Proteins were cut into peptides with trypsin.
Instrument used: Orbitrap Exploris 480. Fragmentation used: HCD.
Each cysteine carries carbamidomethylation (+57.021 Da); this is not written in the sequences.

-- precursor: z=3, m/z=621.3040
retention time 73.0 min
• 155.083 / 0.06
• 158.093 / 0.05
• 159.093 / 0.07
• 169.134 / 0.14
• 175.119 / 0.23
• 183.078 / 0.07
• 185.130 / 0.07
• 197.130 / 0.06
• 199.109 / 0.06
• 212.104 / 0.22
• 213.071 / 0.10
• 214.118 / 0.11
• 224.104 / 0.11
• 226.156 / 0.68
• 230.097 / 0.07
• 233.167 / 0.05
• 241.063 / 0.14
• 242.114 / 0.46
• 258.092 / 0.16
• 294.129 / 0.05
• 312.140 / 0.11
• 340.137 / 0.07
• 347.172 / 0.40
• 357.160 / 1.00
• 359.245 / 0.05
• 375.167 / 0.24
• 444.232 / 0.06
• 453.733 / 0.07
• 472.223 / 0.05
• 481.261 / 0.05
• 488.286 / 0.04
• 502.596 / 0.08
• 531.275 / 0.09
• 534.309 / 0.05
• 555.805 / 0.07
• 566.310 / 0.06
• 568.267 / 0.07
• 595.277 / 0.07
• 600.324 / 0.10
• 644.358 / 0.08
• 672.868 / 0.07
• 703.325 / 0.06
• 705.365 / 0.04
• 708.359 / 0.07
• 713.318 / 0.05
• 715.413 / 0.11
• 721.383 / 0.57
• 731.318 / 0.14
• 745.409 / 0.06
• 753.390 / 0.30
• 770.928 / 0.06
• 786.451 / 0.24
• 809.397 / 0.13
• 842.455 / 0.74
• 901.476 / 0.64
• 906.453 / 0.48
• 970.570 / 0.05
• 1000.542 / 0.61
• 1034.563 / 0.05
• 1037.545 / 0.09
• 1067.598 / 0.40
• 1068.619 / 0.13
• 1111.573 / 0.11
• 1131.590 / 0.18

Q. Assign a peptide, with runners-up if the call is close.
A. CPVPGGYPKPTISWM[Oxidation]R
Estimated probability: 90%

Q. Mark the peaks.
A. 175.119 = y1+ | 595.277 = y4+ | 708.359 = y5+ | 809.397 = y6+ | 906.453 = y7+ | 453.733 = y7++ | 1034.563 = y8+ | 1131.590 = y9+ | 566.310 = y9++ | 753.390 = y13++ | 502.596 = y13+++ | 258.092 = b2+ | 357.160 = b3+ | 731.318 = b7+ | 158.093 = y1-NH3+ | 644.358 = y5-CH4SO+ | 842.455 = y7-CH4SO+ | 1067.598 = y9-CH4SO+ | 534.309 = y9-CH4SO++ | 721.383 = y13-CH4SO++ | 713.318 = b7-H2O+ | 230.097 = a2+ | 703.325 = a7+ | 212.104 = internal-PGG | 375.167 = internal-PGGY | 472.223 = internal-PGGYP | 159.093 = Imm-W